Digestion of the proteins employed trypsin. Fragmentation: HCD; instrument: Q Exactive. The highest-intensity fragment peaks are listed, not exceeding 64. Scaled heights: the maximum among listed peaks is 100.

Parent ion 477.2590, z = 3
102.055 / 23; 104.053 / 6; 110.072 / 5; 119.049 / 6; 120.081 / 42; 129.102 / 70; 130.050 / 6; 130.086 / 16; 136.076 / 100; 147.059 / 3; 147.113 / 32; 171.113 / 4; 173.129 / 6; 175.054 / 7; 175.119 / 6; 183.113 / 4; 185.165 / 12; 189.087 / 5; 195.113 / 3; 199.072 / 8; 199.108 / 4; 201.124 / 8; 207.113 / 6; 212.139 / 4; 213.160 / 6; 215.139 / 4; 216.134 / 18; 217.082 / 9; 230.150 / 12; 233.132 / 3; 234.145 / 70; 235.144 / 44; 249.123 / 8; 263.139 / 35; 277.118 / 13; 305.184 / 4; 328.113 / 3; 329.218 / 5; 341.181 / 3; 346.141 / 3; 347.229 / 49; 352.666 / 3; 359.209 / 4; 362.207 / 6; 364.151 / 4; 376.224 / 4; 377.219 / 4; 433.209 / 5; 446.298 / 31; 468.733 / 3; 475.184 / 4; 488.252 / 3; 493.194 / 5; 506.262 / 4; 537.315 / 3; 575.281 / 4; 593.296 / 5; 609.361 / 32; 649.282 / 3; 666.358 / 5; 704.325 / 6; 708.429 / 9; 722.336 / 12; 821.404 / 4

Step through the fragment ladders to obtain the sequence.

The precursor's neutral mass is 1428.755 Da, given m/z 477.2590 and charge 3+.

From a start of water plus a proton (19.018), the y ions read from the C-terminal end:
y1 147.113: +128.095 = K
y2 234.145: +87.032 = S
y3 347.229: +113.084 = L/I
y4 446.298: +99.069 = V
y5 609.361: +163.063 = Y
y6 708.429: +99.068 = V
From the final y ion to the whole peptide (MH+): 721.33 = residues left unassigned

b ladder, read from the N-terminal end, beginning with a proton (1.007):
b2 230.150: +229.143 = possibly K + T (order not shown)
b3 377.219: +147.069 = F
b4 506.262: +129.043 = E
b5 593.296: +87.034 = S
b6 722.336: +129.040 = E
b7 821.404: +99.068 = V

These singly charged ions give only part of the sequence: (229.143 Da)FESEVYVLSK. Leu and Ile weigh the same, so both are written L.

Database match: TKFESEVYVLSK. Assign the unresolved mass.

TK accounts for the 229.143 gap (calc. 229.143).
Its calculated mass is 1428.750 Da, and the precursor gives 1428.755.

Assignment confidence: high
Peak annotations:
102.055: immonium E
120.081: immonium F
129.102: y1-H2O
130.086: y1-NH3
136.076: immonium Y
147.113: y1
173.129: internal-LS-CO
183.113: internal-LS-H2O
185.165: internal-VL-CO
189.087: internal-ES-CO
199.072: internal-ES-H2O
201.124: internal-LS
212.139: b2-H2O
213.160: internal-VL
215.139: y4-NH3++
216.134: y2-H2O
217.082: internal-ES
230.150: b2
234.145: y2
235.144: internal-VY-CO
249.123: internal-FE-CO
263.139: internal-VY
277.118: internal-FE
305.184: y5++
329.218: y3-H2O
346.141: internal-FES-H2O
347.229: y3
352.666: b6-H2O++
359.209: b3-H2O
362.207: internal-VYV
364.151: internal-FES
376.224: internal-YVL
377.219: b3
446.298: y4
488.252: b4-H2O
493.194: internal-FESE
506.262: b4
575.281: b5-H2O
593.296: b5
609.361: y5
704.325: b6-H2O
708.429: y6
722.336: b6
821.404: b7